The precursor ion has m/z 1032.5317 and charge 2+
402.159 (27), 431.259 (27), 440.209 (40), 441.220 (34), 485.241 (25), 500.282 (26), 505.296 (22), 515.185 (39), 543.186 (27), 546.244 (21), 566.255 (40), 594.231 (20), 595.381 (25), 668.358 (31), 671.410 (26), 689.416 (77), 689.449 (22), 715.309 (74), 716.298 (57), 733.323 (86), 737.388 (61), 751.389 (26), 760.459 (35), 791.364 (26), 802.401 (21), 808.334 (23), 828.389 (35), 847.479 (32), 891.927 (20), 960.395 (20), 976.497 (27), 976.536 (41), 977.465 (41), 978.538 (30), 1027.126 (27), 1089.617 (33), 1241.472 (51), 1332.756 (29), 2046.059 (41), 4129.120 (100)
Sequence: NAESMSLLEIESAIATLGSK [90%]
Modifications: none
Molecular formula: C87H150N22O33S
Monoisotopic mass: 2063.0456 Da
Explained intensity: 40%
Source protein: Probable dihydrolipoyllysine-residue succinyltransferase component of 2-oxoglutarate dehydrogenase complex, mitochondrial (kgd2, O94681)
Taxon: Schizosaccharomyces pombe
Order not fixed by the main ion series: N1-S4, M5-L7, L8-E9, I14-A15, T16-K20
Matched peaks: y5 (505.296); y7 (689.416); y8 (760.459); y9 (847.479); y10 (976.536); y11 (1089.617); b4 (402.159); b7 (733.323); y7-H2O (671.410); b5-H2O (515.185); b7-H2O (715.309); b7-NH3 (716.298); b8-H2O (828.389)

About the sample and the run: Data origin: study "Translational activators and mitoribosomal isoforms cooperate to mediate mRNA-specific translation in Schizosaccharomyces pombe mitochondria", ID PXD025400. Derived from Schizosaccharomyces pombe 927. The sample: material: mitochondria; extract: anti-cMyc immunoprecipitate. Protease: trypsin. Spectrometer: timsTOF Pro.